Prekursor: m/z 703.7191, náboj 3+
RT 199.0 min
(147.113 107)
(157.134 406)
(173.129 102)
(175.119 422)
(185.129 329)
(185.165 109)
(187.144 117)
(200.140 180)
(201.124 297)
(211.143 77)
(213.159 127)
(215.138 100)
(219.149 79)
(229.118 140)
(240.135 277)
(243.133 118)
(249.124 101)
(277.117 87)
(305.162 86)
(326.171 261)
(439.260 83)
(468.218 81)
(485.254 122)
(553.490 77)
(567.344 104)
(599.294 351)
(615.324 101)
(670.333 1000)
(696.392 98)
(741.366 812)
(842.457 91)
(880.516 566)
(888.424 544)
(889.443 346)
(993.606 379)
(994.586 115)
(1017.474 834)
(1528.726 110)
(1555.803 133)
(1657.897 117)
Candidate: AILEKPIDLVEFAANYFR, secure, 99%
PTMs: none
Molecular formula: C100H153N23O27
Precursor mass error: +2.3 ppm
Intensity explained: 77%
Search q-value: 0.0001
Observed mass: 2108.135 Da
Residues whose order the peaks leave open: A1-I2, L3-D8, Y16-F17
Annotation:
(147.113 107) n/a
(157.134 406) a2
(173.129 102) n/a
(175.119 422) y1
(185.129 329) b2
(185.165 109) internal-LV-CO
(187.144 117) n/a
(200.140 180) n/a
(201.124 297) internal-ID-CO
(211.143 77) internal-PI
(213.159 127) internal-LV
(215.138 100) n/a
(219.149 79) n/a
(229.118 140) internal-ID
(240.135 277) n/a
(243.133 118) y3²⁺
(249.124 101) internal-EF-CO
(277.117 87) internal-EF
(305.162 86) y2-NH3
(326.171 261) internal-PID
(439.260 83) n/a
(468.218 81) y3-NH3
(485.254 122) y3
(553.490 77) n/a
(567.344 104) n/a
(599.294 351) y4
(615.324 101) y10²⁺
(670.333 1000) y5
(696.392 98) n/a
(741.366 812) y6
(842.457 91) n/a
(880.516 566) b8
(888.424 544) y7
(889.443 346) n/a
(993.606 379) b9
(994.586 115) n/a
(1017.474 834) y8
(1528.726 110) n/a
(1555.803 133) n/a
(1657.897 117) n/a

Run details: Sample source (organism): Schistosoma mansoni. Experimental condition: material: male head; time: adult, 45 days after mouse infection; sex: male. Enzymatic digestion was performed using trypsin.